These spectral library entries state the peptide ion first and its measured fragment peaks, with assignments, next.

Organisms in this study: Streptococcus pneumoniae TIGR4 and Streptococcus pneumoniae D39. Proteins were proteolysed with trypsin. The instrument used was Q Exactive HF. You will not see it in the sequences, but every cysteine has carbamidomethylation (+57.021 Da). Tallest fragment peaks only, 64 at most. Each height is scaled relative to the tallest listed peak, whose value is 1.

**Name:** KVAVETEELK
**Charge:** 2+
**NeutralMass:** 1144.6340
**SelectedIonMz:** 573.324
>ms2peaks
1017.528 ... 0.06 (y(9))
920.480 ... 0.03
919.460 ... 0.11
918.475 ... 0.24 (y(8))
886.436 ... 0.03 (b(8))
848.457 ... 0.02
847.426 ... 0.06 (y(7))
758.376 ... 0.02
757.394 ... 0.03 (b(7))
748.359 ... 0.07 (y(6))
730.356 ... 0.03 (y(6)-18)
659.294 ... 0.04
619.326 ... 0.11 (y(5))
564.803 ... 0.04 (precursor-17^2+)
531.242 ... 0.02
530.252 ... 0.03
518.284 ... 0.05 (y(4))
512.230 ... 0.04
500.267 ... 0.02 (b(9)^2+)
489.184 ... 0.03 (internal ETEE)
401.198 ... 0.03 (internal AVET)
389.240 ... 0.05 (y(3))
371.229 ... 0.04 (y(3)-18)
370.279 ... 0.02
360.142 ... 0.07
342.125 ... 0.03
299.209 ... 0.02 (b(3))
260.198 ... 0.14 (y(2))
259.091 ... 0.03
231.101 ... 0.04
228.171 ... 0.06 (b(2))
221.756 ... 0.02
211.033 ... 0.25
210.059 ... 0.22
203.104 ... 0.02
200.176 ... 0.03 (a(2))
183.148 ... 0.16
171.113 ... 0.05
169.017 ... 0.02
155.117 ... 0.05
147.113 ... 0.12 (y(1))
143.449 ... 0.02
143.118 ... 0.03
130.095 ... 0.13
129.102 ... 1.00 (y(1)-18)
110.072 ... 0.02
101.108 ... 0.08 (a(1))
86.097 ... 0.07 (immonium L/I)
84.081 ... 0.61 (immonium K-17)
//
How sure: confident, 99%

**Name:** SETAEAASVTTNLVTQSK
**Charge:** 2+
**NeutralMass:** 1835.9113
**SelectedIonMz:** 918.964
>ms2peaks
1448.759 ... 0.21 (y(14))
1319.703 ... 0.30 (y(13))
1249.691 ... 0.35
1248.666 ... 0.35 (y(12))
1178.616 ... 0.37
1177.635 ... 0.67 (y(11))
1091.610 ... 0.28
1090.626 ... 0.22 (y(10))
991.544 ... 0.85 (y(9))
890.497 ... 0.27 (y(8))
789.438 ... 0.21 (y(7))
616.323 ... 0.20 (y(12)-17^2+)
571.233 ... 0.19 (b(6)-18)
562.323 ... 0.37 (y(5))
532.925 ... 0.16
500.197 ... 0.30 (b(5)-18)
464.248 ... 0.27
463.255 ... 1.00 (y(4))
445.244 ... 0.17 (y(4)-18)
430.224 ... 0.22
373.160 ... 0.18
371.153 ... 0.37 (b(4)-18)
318.129 ... 0.38 (b(3))
314.143 ... 0.18
302.134 ... 0.23 (internal ETA)
299.137 ... 0.18
284.122 ... 0.20 (internal ETA-18)
282.104 ... 0.15
272.129 ... 0.24
234.145 ... 0.18 (y(2))
217.081 ... 0.52 (b(2))
214.826 ... 0.16
201.086 ... 0.36 (internal AE)
189.084 ... 0.16 (a(2))
173.091 ... 0.36 (internal TA)
145.096 ... 0.17 (internal TA-28)
127.601 ... 0.15
//
How sure: confident, 99%

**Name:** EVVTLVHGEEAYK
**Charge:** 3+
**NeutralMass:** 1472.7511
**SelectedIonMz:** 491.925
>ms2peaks
1045.522 ... 0.06 (y(9))
932.445 ... 0.22 (y(8))
837.399 ... 0.09
833.378 ... 0.55 (y(7))
815.378 ... 0.04 (y(7)-18)
786.337 ... 0.06
766.369 ... 0.04
736.355 ... 0.06
696.318 ... 0.52 (y(6))
688.262 ... 0.04
687.276 ... 0.15
639.293 ... 0.06 (y(5))
637.331 ... 0.05
623.292 ... 0.09
573.795 ... 0.14 (y(10)^2+)
564.777 ... 0.04 (y(10)-18^2+)
552.248 ... 0.04
525.217 ... 0.05
524.205 ... 0.17
523.269 ... 0.10 (y(9)^2+)
510.252 ... 0.08 (y(4))
466.730 ... 0.27 (y(8)^2+)
453.172 ... 0.09 (internal HGEE)
451.274 ... 0.07
449.209 ... 0.07
417.193 ... 0.72 (y(7)^2+)
411.224 ... 0.04 (b(4)-18)
393.212 ... 0.07
387.151 ... 0.07 (internal GEEA)
381.211 ... 0.12 (y(3))
350.222 ... 0.06
324.129 ... 0.04 (internal HGE)
316.117 ... 0.04
314.206 ... 0.06 (internal VTL)
310.175 ... 0.20 (y(2))
297.198 ... 0.05
296.199 ... 0.21
282.179 ... 0.06
266.014 ... 0.03
237.136 ... 0.16 (internal VH)
229.117 ... 0.13 (b(2))
221.551 ... 0.04
220.108 ... 0.04
215.140 ... 0.34 (internal TL)
211.108 ... 0.11 (b(2)-18)
209.140 ... 0.04 (internal VH-28)
201.122 ... 0.81 (a(2))
195.087 ... 0.05 (internal HG)
187.144 ... 0.46 (internal TL-28)
185.165 ... 0.08
183.113 ... 1.00
173.128 ... 0.13
171.149 ... 0.05
166.072 ... 0.09
156.102 ... 0.05
155.117 ... 0.07
147.113 ... 0.31 (y(1))
138.091 ... 0.12
136.076 ... 0.30 (immonium Y)
130.086 ... 0.21 (y(1)-17)
129.102 ... 0.24 (y(1)-18)
128.107 ... 0.07
110.072 ... 0.31 (immonium H)
102.055 ... 0.06 (a(1))
//
How sure: confident, 99%